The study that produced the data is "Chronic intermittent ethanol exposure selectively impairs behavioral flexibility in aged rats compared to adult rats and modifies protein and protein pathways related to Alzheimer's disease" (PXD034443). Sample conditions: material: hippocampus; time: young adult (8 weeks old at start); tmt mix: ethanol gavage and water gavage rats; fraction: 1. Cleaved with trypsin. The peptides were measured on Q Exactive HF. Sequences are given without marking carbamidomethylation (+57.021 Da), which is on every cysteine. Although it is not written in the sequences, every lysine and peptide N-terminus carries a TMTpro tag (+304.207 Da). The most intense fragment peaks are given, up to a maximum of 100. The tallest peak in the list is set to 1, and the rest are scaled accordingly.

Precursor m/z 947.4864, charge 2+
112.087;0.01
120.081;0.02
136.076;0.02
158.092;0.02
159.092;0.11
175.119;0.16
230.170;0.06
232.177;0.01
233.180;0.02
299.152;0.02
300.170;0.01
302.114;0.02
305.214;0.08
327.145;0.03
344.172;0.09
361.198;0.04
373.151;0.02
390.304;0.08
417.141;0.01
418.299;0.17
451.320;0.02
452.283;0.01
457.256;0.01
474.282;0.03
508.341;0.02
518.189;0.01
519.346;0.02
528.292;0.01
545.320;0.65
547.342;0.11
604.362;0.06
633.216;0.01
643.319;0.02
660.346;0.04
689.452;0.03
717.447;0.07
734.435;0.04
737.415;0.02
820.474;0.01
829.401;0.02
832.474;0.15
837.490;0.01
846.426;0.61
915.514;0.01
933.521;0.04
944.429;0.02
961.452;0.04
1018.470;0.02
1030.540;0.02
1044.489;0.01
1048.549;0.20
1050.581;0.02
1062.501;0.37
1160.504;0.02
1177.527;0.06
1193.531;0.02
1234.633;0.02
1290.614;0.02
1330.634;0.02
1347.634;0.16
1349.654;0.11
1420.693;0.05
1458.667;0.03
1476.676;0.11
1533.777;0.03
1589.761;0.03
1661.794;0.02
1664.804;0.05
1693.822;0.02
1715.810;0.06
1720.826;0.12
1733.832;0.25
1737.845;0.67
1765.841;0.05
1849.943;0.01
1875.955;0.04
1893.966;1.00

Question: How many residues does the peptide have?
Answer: Its length is 13 residues.

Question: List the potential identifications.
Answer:
#1 LEGLDTDWDALWR, 99%

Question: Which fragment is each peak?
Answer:
1893.966,precursor
545.320,y4
846.426,y6
1062.501,y8
1048.549,b7
418.299,b1
1347.634,y11
175.119,y1
832.474,b5
159.092,imm(W)
1349.654,b9
1476.676,y12
547.342,b2
344.172,y2-NH3
305.214,cleaved tag
390.304,a1
717.447,b4
1177.527,y9
604.362,b3
1420.693,b10
933.521,b6
660.346,y5
361.198,y2
961.452,y7
474.282,y3
689.452,a4
1533.777,b11
1458.667,y12-H2O
643.319,y5-NH3
158.092,y1-NH3
1160.504,y9-NH3
1290.614,y10
302.114,DW internal
373.151,WDA internal
1030.540,b7-H2O
519.346,a2
1234.633,b8
944.429,y7-NH3
829.401,y6-NH3
457.256,y3-NH3
1044.489,y8-H2O
518.189,DTDW internal
528.292,y4-NH3
915.514,b6-H2O
417.141,DWD internal
112.087,imm(R-NH3)
300.170,LW internal

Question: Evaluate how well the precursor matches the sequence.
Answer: From the calculated m/z, 947.4869, an error of -0.6 ppm follows.

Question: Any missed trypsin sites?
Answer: No missed cleavages.

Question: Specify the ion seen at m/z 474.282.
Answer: m/z 474.282 corresponds to y3, i.e. the last 3 residues (LWR), charge 1+.